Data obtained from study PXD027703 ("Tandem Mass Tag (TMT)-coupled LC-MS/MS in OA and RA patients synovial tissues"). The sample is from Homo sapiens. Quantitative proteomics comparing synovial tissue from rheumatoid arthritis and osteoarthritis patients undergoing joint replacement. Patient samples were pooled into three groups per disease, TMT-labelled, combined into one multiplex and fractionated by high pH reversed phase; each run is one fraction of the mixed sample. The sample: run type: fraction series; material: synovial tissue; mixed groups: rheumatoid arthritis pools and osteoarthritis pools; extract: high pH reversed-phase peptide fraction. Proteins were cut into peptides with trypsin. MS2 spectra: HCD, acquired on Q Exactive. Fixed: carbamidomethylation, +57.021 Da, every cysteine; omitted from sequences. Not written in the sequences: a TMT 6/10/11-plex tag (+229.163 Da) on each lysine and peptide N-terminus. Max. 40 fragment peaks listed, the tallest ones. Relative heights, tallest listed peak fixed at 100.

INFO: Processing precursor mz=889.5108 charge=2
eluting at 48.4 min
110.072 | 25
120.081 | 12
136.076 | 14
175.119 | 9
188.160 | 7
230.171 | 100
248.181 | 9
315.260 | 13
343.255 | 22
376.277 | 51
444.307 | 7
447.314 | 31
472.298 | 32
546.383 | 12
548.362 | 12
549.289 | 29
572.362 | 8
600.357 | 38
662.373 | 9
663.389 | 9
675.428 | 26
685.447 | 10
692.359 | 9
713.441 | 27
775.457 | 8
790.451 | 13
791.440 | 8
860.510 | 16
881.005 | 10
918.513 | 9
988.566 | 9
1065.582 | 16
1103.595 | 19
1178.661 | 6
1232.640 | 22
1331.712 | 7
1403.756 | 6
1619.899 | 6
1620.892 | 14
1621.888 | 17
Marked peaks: 376.28: y1 | 447.31: y2 | 546.38: y3 | 675.43: y4 | 790.45: y5 | 918.51: y6 | 1065.58: y7 | 1178.66: y8 | 343.26: b1 | 472.30: b2 | 600.36: b3 | 713.44: b4 | 860.51: b5 | 988.57: b6 | 1103.60: b7 | 1232.64: b8 | 1331.71: b9 | 315.26: a1 | 444.31: a2 | 572.36: a3 | 685.45: a4 | 881.01: prec-NH3^2 | 120.08: immonium F | 230.17: tag ion
Best match: LEQLFQDEVAK (0.99)
PTMs: only the fixed ones
Elemental formula: C75[13C]8H134N16[15N]2O24
Explained intensity: 73%
Bond coverage: 10 of 10
Protein: Plectin (PLEC, Q15149)
Order taken from the database: none